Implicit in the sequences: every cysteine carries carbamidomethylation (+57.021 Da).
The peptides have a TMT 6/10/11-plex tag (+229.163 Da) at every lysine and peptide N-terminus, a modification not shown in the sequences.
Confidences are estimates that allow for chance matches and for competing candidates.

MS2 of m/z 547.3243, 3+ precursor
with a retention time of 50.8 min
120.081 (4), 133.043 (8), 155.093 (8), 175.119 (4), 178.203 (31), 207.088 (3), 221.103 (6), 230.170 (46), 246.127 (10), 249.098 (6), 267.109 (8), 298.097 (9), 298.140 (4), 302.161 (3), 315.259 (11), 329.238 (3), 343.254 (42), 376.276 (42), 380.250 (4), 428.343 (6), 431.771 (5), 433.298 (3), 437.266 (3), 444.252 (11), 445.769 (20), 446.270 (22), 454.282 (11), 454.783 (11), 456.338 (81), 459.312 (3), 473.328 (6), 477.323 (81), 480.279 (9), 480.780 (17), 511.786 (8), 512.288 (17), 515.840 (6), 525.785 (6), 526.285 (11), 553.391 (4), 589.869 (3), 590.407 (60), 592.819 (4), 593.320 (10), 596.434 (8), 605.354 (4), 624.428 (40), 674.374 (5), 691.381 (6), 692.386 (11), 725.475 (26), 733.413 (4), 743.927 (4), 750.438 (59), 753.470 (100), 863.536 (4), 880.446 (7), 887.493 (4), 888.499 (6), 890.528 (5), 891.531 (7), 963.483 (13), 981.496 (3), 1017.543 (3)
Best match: LLPAEHCITK 99%
Modifications: only the fixed ones; Chemical formula: C68[13C]8H128N16[15N]2O19S; Intensity explained: 73%; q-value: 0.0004; Observed mass: 1638.951 Da; Order not shown by the fragments: none
Assigned peaks:
  133.043 C(cam) immonium
  230.170 tag ion
  249.098 internal-EH-H2O
  267.109 internal-EH
  298.097 internal-HC
  298.140 internal-PAE
  315.259 a1
  343.254 b1
  376.276 y1
  428.343 a2
  444.252 y5++
  445.769 b6++
  446.270 b6++ isotope
  456.338 b2
  459.312 y2-H2O
  477.323 y2
  525.785 b7++
  553.391 b3
  590.407 y3
  592.819 y8++
  596.434 a4
  624.428 b4
  725.475 a5
  733.413 y4-NH3
  750.438 y4
  753.470 b5
  887.493 y5
  890.528 b6

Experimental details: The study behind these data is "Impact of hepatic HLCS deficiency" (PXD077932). Organism: Mus musculus. The sample: run type: fraction series; material: liver; genotype: Hlcs floxed; time: 24 h fasted; tmt mix: eGFP-injected control and iCre-injected Hlcs liver knockout; fraction: 9. Digest: trypsin. Mass spectrometer Orbitrap Fusion Lumos, fragmentation HCD.